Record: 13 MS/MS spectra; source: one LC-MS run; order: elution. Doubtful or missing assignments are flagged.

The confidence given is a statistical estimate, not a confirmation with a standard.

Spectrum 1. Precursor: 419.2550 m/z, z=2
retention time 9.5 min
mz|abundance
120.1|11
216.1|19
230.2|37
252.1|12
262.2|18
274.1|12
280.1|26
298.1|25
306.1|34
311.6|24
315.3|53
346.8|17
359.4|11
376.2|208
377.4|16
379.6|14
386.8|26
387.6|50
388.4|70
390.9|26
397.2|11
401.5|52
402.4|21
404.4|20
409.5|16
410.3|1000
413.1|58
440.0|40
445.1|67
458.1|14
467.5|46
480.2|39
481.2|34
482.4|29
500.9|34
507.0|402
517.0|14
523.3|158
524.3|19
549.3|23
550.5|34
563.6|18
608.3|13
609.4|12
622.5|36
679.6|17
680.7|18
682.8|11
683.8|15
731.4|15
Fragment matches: nothing assigned
Possible peptides: no confident match

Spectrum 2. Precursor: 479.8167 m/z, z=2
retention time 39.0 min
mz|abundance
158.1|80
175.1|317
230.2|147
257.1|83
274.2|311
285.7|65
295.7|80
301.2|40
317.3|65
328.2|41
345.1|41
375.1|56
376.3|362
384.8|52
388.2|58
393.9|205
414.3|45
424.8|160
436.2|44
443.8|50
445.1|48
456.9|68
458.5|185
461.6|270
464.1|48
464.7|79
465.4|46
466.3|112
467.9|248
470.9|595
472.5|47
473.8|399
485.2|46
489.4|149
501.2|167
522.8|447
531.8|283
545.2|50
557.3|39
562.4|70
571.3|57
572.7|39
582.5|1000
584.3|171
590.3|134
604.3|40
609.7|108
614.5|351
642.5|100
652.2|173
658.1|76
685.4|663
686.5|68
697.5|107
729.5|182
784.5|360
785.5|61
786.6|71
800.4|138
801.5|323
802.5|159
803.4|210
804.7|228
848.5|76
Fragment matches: {"y1 +R": 175.1, "y2 +V": 274.2, "y3 +A": 345.1, "y6 +ALL": 642.5, "b1 +[+229.1629]-S": 317.3, "b2 +A": 388.2, "b3 +L": 501.2, "b4 +L": 614.5, "b5 +A": 685.4, "b6 +V": 784.5, "y1-NH3": 158.1, "y2-NH3": 257.1, "y3-NH3": 328.2, "precursor-H2O²⁺": 470.9, "b5+i": 686.5, "b6+i": 785.5}
Possible peptides:
- [+229.1629]-SALLAVR (90%)

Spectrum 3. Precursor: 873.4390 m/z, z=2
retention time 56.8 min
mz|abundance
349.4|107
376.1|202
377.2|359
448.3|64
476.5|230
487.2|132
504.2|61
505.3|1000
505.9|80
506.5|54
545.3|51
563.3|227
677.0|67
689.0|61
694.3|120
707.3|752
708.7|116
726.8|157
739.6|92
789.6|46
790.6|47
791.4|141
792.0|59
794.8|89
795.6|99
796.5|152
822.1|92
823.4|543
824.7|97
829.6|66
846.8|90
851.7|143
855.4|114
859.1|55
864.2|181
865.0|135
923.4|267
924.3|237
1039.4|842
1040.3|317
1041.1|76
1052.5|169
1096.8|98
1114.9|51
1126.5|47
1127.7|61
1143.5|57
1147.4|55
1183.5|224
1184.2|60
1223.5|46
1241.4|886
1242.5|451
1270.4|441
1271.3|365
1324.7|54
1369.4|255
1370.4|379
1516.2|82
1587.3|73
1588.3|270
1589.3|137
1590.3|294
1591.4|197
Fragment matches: {"y1 +K[+229.1629]": 376.1, "y2 +E": 505.3, "y4 +SD": 707.3, "y6 +TD": 923.4, "y7 +E": 1052.5, "y8 +M": 1183.5, "y9 +S": 1270.4, "b1 +[+229.1629]-F": 377.2, "b3 +VS": 563.3, "b4 +M": 694.3, "b5 +E": 823.4, "b7 +TD": 1039.4, "b8 +S": 1126.5, "b9 +D": 1241.4, "b10 +E": 1370.4, "y2-H2O": 487.2, "b3-H2O": 545.3, "b9-H2O": 1223.5, "a2": 448.3, "b7+i": 1040.3, "b9+i": 1242.5, "y9+i": 1271.3}
Possible peptides:
- [+229.1629]-FVSMETDSDEK[+229.1629] (99%)

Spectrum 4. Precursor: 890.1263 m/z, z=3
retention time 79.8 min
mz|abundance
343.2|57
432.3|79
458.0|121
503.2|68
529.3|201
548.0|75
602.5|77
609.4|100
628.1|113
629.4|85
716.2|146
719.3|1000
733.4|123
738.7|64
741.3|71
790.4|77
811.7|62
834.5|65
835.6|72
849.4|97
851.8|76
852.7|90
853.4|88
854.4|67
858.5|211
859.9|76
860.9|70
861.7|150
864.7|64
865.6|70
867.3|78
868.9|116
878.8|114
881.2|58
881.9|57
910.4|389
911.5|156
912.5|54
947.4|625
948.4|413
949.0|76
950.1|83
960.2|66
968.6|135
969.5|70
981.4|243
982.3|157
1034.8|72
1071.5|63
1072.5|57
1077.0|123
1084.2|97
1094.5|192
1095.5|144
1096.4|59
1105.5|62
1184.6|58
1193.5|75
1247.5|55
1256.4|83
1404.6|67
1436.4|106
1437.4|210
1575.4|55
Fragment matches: {"y4": 503.2, "y6 +NV": 716.2, "y7 +H": 853.4, "y8 +G": 910.4, "y9 +A": 981.4, "y10 +L": 1094.5, "y11 +V": 1193.5, "y17²⁺": 861.7, "y19²⁺ +TL": 968.6, "y22²⁺ +TGD": 1105.5, "b5": 733.4, "b6 +T": 834.5, "b7 +L": 947.4, "b12": 1404.6, "b15-H2O²⁺": 835.6, "y8+i": 911.5, "b7+i": 948.4, "y9+i": 982.3, "y10+i": 1095.5}
Possible peptides:
- [+229.1629]-MVTGDTLPSSGEAVLAGHNVAQER (99%)

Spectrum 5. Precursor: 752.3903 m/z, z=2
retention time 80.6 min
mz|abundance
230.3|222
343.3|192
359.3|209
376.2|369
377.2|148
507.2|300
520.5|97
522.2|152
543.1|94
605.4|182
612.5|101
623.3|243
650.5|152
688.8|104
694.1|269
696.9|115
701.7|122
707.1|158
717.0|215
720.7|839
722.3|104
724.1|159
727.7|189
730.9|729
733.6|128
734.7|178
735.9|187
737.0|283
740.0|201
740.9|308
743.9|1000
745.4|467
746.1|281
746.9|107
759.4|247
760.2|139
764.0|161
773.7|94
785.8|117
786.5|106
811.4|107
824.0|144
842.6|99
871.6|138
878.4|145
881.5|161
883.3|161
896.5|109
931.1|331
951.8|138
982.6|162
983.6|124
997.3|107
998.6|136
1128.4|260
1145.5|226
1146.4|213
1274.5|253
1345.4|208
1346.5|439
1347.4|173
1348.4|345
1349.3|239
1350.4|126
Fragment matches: {"y1 +K[+229.1629]": 376.2, "y2 +M": 507.2, "y5 +MGW": 881.5, "y6 +T": 982.6, "y7 +Y": 1145.5, "b2 +[+229.1629]-EY": 522.2, "b3 +T": 623.3, "b5 +MG": 811.4, "b6 +W": 997.3, "b7 +M": 1128.4, "b1 or y1-NH3": 359.3, "y6+i": 983.6}
Possible peptides:
- [+229.1629]-EYTMGWMK[+229.1629] (80%)

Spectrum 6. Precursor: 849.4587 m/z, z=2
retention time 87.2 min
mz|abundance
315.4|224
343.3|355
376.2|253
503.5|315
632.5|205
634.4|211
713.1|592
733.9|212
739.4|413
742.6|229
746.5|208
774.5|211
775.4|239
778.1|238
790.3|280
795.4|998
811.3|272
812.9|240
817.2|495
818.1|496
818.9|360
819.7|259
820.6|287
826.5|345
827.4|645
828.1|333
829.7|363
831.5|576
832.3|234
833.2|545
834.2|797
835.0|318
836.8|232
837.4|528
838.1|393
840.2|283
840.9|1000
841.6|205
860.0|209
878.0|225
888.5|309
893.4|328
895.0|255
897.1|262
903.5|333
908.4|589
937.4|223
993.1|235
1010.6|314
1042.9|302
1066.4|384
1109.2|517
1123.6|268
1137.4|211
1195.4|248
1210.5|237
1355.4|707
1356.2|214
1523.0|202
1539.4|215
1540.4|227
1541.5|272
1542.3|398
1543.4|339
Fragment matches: {"y7": 790.3, "y8 +I": 903.5, "y9 +Y": 1066.4, "y10 +E": 1195.4, "y11 +C[+57.0215]": 1355.4, "b1 +[+229.1629]-L": 343.3, "b2 +C[+57.0215]": 503.5, "b3 +E": 632.5, "b4 +Y": 795.4, "b5 +I": 908.4, "b7 +TQ": 1137.4, "precursor-H2O²⁺": 840.2}
Possible peptides:
- [+229.1629]-LC[+57.0215]EYITQTTLAR (99%)

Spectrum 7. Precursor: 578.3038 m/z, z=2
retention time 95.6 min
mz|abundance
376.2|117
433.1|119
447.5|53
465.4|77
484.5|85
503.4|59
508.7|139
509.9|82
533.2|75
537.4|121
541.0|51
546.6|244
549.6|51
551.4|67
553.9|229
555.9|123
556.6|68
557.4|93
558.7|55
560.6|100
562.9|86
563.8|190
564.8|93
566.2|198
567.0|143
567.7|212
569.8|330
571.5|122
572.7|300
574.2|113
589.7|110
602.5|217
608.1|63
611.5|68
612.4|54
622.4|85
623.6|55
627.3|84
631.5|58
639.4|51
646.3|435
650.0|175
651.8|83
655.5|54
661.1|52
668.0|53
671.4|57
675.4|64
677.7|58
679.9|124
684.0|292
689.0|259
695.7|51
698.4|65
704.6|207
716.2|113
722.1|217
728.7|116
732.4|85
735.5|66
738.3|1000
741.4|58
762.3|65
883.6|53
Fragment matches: nothing assigned
Possible peptides: none found

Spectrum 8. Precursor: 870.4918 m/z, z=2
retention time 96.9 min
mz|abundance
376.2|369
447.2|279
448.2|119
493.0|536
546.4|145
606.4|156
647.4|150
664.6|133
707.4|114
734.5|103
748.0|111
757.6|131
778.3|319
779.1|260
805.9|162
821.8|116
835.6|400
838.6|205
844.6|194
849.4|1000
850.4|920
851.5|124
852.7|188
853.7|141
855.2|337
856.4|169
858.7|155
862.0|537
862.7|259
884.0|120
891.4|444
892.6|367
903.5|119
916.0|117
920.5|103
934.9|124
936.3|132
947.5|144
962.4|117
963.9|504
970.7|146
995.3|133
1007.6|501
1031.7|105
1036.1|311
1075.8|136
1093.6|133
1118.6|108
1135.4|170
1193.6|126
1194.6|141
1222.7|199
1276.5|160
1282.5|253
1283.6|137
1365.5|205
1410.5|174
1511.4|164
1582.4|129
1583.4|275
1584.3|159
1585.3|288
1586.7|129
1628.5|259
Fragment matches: {"y1 +K[+229.1629]": 376.2, "y2 +A": 447.2, "y3 +V": 546.4, "y4 +T": 647.4, "y5 +M": 778.3, "y6 +I": 891.4, "b3 +[+229.1629]-TQF": 606.4, "b5 +QD": 849.4, "b6 +I": 962.4, "b8 +MT": 1194.6, "b9-NH3": 1276.5}
Possible peptides:
- [+229.1629]-TQFQDIMTVAK[+229.1629] (99%)

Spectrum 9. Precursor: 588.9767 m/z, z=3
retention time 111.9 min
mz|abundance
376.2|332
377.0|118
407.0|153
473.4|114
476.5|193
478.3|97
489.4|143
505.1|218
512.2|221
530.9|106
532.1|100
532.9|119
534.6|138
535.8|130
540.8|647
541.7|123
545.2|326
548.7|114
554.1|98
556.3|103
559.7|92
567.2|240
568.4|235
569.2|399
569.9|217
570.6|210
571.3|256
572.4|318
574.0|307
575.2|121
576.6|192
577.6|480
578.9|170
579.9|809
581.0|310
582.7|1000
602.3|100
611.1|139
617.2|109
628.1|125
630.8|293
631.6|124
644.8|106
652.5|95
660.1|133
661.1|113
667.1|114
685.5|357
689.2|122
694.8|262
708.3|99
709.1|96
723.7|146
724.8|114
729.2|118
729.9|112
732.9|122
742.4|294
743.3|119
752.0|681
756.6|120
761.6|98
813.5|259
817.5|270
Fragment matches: {"y7": 685.5, "y8 +G": 742.4, "b6": 813.5, "b9²⁺ +PIG": 540.8, "b10²⁺ +G": 569.2, "b14²⁺": 752.0, "b15²⁺ +M": 817.5, "y8+i": 743.3}
Possible peptides:
- [+229.1629]-NSPDLGPIGGPPNGML (90%)

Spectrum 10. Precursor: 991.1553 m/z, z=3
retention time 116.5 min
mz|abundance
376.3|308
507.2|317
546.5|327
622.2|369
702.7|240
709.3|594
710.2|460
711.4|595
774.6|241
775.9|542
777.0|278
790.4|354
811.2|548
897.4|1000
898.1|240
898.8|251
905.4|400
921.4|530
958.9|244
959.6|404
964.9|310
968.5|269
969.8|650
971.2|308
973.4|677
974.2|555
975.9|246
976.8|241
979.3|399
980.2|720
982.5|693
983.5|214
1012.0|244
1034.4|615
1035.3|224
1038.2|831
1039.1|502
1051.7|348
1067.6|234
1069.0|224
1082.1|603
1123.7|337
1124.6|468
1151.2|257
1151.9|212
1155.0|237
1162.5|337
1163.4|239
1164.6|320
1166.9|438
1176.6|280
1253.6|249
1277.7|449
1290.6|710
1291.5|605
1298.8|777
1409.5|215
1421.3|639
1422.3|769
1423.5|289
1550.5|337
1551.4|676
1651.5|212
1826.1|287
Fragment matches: {"y1 +K[+229.1629]": 376.3, "y2 +M": 507.2, "y3 +D": 622.2, "y4 +S": 709.3, "y6 +ST": 897.4, "y8 +GL": 1067.6, "y9 +G": 1124.6, "y10 +E": 1253.6, "y13²⁺ +PSL": 775.9, "y15²⁺ +QM": 905.4, "y17²⁺ +GA": 969.8, "b7": 921.4, "b8 +I": 1034.4, "b10 +GA": 1162.5, "b11 +Q": 1290.6, "b12²⁺ +M": 711.4, "b19²⁺": 1038.2, "b24²⁺": 1298.8, "b8+i": 1035.3, "b10+i": 1163.4, "b11+i": 1291.5}
Possible peptides:
- [+229.1629]-MEGGSTEIGAQMPSLEGGLSTSDMK[+229.1629] (99%)

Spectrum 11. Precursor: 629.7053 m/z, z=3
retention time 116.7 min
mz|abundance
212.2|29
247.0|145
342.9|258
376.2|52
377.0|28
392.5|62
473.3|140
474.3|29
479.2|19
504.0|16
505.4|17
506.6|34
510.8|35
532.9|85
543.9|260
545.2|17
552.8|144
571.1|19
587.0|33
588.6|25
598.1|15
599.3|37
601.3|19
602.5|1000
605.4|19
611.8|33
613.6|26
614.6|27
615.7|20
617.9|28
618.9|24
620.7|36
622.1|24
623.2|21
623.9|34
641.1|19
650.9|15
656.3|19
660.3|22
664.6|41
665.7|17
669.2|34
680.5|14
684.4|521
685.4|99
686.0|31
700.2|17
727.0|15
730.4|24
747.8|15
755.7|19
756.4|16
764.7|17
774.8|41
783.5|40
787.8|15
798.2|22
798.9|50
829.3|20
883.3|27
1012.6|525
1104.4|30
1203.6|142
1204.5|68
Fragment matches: {"y1 +K[+229.1629]": 376.2, "y2 +P": 473.3, "y4 +PN": 684.4, "y4²⁺": 342.9, "y5 +V": 783.5, "b8²⁺": 552.8, "b9 +V": 1203.6, "b9²⁺": 602.5, "b8-H2O²⁺": 543.9, "y2+i": 474.3, "y4+i": 685.4, "b9+i": 1204.5}
Possible peptides:
- [+229.1629]-SLPTDLTFVPNPK[+229.1629] (99%)

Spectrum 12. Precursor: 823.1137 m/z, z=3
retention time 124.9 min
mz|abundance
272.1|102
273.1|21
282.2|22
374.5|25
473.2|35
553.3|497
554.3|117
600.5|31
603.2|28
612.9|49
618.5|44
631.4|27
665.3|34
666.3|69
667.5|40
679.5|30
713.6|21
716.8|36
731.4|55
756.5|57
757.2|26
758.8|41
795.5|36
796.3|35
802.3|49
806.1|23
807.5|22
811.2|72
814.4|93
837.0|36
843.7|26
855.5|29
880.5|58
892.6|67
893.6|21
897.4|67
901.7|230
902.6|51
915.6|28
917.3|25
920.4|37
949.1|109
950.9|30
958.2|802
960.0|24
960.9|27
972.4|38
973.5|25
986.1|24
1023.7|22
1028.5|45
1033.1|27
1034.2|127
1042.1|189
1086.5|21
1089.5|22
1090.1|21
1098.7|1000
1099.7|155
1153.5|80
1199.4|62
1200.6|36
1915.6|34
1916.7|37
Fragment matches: {"y2 +PR": 272.1, "y5 +PAI": 553.3, "y6 +L": 666.3, "y7 +E": 795.5, "y9 +DL": 1023.7, "b5": 756.5, "b7 +SE": 972.4, "b8 +N": 1086.5, "b9 +L": 1199.4, "b11²⁺ +GT": 679.5, "b14²⁺ +SDL": 837.0, "b15²⁺ +E": 901.7, "b16²⁺ +L": 958.2, "b18²⁺ +PA": 1042.1, "b19²⁺ +I": 1098.7, "b16-H2O²⁺": 949.1, "b18-H2O²⁺": 1033.1, "b19-H2O²⁺": 1089.5, "y5+i": 554.3, "b7+i": 973.5}
Possible peptides:
- [+229.1629]-TSPQLSENLGTSDLELPAIPR (90%)

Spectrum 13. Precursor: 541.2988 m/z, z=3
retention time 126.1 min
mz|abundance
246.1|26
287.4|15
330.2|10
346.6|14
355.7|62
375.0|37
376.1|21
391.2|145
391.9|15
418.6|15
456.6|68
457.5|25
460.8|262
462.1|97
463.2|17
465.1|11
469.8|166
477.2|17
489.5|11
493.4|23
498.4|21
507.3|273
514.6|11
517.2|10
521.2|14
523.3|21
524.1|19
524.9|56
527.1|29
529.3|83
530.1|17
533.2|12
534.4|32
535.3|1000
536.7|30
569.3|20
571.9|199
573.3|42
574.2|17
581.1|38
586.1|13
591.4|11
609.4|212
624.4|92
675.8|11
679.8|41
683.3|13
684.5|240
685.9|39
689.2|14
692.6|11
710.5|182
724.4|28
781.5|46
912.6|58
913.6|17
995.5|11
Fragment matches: {"y2 +AR": 246.1, "y3 +E": 375.0, "y5 +FS": 609.4, "y6 +T": 710.5, "y6²⁺": 355.7, "y8²⁺ +PM": 469.8, "b4": 684.5, "b5 +P": 781.5, "b6 +M": 912.6, "b7²⁺ +T": 507.3, "b8²⁺ +F": 581.1, "b9²⁺ +S": 624.4, "b11²⁺ +EA": 724.4, "y8-H2O²⁺": 460.8, "b7-H2O²⁺": 498.4, "b8-H2O²⁺": 571.9, "precursor-H2O³⁺": 535.3, "b6+i": 913.6}
Possible peptides:
- [+229.1629]-IILDPMTFSEAR (99%)

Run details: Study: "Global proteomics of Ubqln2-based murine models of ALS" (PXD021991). Organisms in this study: Homo sapiens and Mus musculus. Sample conditions: material: hippocampus; tmt channels: Ubqln2 knockout and wild type littermates mixed; method: TMT10-plex SPS-MS3, Orbitrap Fusion; fraction: 2. Proteolytic enzyme: trypsin. For these spectra the fragmentation method was CID. Fragment tolerance: 0.5 m/z.